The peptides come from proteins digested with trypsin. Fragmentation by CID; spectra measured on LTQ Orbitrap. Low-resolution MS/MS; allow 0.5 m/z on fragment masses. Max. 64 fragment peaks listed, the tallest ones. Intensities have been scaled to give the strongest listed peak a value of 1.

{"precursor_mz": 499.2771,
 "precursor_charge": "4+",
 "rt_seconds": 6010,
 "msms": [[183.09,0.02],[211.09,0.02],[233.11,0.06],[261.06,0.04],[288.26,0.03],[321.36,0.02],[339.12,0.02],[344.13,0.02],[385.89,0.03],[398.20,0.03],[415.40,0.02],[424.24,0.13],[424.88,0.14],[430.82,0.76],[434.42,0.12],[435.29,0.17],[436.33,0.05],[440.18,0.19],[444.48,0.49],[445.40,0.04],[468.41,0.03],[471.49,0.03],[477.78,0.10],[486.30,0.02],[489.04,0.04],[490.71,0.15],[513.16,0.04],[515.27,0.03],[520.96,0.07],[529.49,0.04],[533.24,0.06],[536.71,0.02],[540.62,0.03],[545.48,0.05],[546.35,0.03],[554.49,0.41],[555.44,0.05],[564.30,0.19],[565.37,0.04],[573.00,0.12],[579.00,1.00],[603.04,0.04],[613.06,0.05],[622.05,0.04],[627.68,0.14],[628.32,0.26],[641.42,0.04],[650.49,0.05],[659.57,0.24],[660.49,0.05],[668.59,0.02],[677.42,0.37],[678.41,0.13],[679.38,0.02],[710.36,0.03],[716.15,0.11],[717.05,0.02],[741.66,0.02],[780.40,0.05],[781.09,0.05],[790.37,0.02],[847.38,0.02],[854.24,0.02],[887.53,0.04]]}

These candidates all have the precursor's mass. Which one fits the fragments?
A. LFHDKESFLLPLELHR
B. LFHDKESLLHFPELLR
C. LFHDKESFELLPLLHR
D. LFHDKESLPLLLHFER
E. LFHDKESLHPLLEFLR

E, namely LFHDKESLHPLLEFLR. Number of matched b and y ions: 14 for A, 15 for B, 16 for C, 14 for D and 28 for E.

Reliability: 0.99
Peak labels: 288.26 is y2, 435.29 is y3, 564.30 is y4, 677.42 is y5, 887.53 is y7, 444.48 is y7++, 613.06 is y10++, 579.00 is y14+++, 627.68 is y15+++, 261.06 is b2, 398.20 is b3, 641.42 is b5, 554.49 is b9++, 659.57 is b11++, 440.18 is b11+++, 716.15 is b12++, 780.40 is b13++, 573.00 is y14-H2O+++ or y14-NH3+++, 436.33 is y3 M+1, 565.37 is y4 M+1, 678.41 is y5 M+1